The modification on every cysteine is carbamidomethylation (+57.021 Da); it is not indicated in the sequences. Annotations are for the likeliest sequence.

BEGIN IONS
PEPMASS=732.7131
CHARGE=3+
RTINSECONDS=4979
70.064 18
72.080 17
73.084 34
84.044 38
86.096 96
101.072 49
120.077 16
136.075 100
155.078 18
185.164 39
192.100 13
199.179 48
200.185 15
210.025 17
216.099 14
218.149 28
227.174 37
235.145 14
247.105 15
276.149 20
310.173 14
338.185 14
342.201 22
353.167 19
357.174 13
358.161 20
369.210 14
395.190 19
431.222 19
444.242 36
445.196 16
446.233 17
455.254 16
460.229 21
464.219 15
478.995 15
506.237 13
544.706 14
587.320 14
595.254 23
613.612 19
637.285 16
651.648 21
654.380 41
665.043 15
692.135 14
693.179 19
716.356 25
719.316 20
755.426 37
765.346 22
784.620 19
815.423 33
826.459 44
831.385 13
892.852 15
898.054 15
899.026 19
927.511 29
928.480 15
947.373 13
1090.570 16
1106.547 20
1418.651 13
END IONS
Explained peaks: 218.149 (y2 +AK) | 444.242 (y4 +PE) | 654.380 (y6 +PL) | 755.426 (y7 +T) | 826.459 (y8 +A) | 927.511 (y9 +T) | 1090.570 (y10 +Y) | 227.174 (b2 +LL) | 342.201 (b3 +D) | 716.356 (b7) | 815.423 (b8 +V) | 1106.547 (b10 +YQ) | 369.210 (y7-H2O^2) | 455.254 (y9-H2O^2) | 199.179 (a2) | 70.064 (P immonium) | 72.080 (V immonium) | 84.044 (E-H2O immonium) | 86.096 (L/I immonium) | 101.072 (Q immonium) | 136.075 (Y immonium) | 200.185 (a2 isotope)
Peptide call: LLDPGGYVYQYTATPLPEAK
Est. probability: 99%
PTMs: none
Chemical formula: C103H154N22O31
Explained intensity: 51%
Backbone bonds with an ion: 11 of 19
Taxon: Haloferax mediterranei
Order taken from the database: P4-Y7, Y9-Q10, P15-L16, P17-E18, A19-K20

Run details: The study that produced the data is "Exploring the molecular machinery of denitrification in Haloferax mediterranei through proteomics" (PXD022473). The origin of the sample is Haloferax mediterranei ATCC 33500. The study characterises the membrane proteome of the haloarchaeon Haloferax mediterranei grown anaerobically with nitrate (denitrifying conditions). Membranes were solubilised with Triton X-100 into micelles, which were enriched for denitrification enzymes by two anion-exchange chromatography steps, and the crude extract and eluates were analysed by LC-MS/MS. Sample details: strain: R-4 (ATCC 33500); material: membrane fraction (detergent micelles); genotype: wild type; treatment: anaerobic with 50 mM nitrate (denitrifying); time: 6 days anaerobic incubation; medium: 20% salt water with 0.5% yeast extract; extract: Triton X-100 solubilised membrane proteins; method: reversed-phase peptide LC, positive ESI QTOF, Auto MS/MS. Proteins were subjected to digestion with trypsin. Fragmentation | CID.